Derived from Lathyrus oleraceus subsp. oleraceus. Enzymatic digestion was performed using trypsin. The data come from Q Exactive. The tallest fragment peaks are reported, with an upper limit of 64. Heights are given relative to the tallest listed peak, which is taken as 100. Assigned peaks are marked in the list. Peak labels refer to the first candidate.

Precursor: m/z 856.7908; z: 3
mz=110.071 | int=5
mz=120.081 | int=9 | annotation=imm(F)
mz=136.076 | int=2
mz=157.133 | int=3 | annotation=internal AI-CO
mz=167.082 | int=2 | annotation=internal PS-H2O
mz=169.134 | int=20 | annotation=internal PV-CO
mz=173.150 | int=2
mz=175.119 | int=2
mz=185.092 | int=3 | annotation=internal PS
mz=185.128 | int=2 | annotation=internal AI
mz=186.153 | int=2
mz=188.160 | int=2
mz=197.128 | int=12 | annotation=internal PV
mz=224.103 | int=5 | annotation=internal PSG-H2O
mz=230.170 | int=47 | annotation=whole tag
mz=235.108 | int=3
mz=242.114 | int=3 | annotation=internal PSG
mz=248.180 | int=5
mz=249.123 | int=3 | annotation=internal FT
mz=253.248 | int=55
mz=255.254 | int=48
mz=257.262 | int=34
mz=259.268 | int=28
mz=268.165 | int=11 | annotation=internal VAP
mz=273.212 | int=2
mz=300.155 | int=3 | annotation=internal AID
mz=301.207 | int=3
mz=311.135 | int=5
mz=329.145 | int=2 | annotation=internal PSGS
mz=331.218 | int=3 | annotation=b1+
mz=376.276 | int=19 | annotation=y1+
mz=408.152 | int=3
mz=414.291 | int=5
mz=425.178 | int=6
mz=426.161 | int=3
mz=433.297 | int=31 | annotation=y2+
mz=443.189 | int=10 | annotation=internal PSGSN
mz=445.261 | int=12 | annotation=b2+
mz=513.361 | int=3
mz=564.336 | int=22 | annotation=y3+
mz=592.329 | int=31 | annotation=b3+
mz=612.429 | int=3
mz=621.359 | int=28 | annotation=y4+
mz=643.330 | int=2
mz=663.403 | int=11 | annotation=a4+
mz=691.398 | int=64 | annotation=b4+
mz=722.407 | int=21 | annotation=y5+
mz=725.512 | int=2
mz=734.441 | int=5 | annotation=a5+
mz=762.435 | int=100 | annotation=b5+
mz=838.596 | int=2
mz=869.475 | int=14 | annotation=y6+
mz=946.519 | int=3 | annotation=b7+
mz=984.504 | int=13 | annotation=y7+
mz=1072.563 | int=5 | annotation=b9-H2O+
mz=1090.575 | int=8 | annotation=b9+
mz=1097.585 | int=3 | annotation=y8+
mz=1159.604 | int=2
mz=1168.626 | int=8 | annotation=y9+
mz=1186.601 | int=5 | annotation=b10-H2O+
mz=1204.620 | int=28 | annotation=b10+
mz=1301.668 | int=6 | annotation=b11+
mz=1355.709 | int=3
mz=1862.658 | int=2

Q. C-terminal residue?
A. K (lysine).

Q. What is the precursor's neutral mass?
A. From (m/z − 1.00728) × 3 we get 2567.351 Da.

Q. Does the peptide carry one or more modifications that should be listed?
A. Yes, modified as follows: a TMT 6/10/11-plex tag on the N-terminus and a TMT 6/10/11-plex tag on K21.

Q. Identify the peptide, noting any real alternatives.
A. [TMT6plex]-TNFVAPSGSNPVAIDFTGMGK[TMT6plex], probability 0.99

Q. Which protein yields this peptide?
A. Beta-galactosidase (KIW84_076119, A0A9D4VVH3, Pisum sativum), residues 644 to 664.

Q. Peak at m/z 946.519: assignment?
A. m/z: 946.519 | Ion: b7+ | Description: the first 7 residues (TNFVAPS), charge 1+

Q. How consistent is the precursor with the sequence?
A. Computed m/z 856.7893, giving +1.8 ppm error.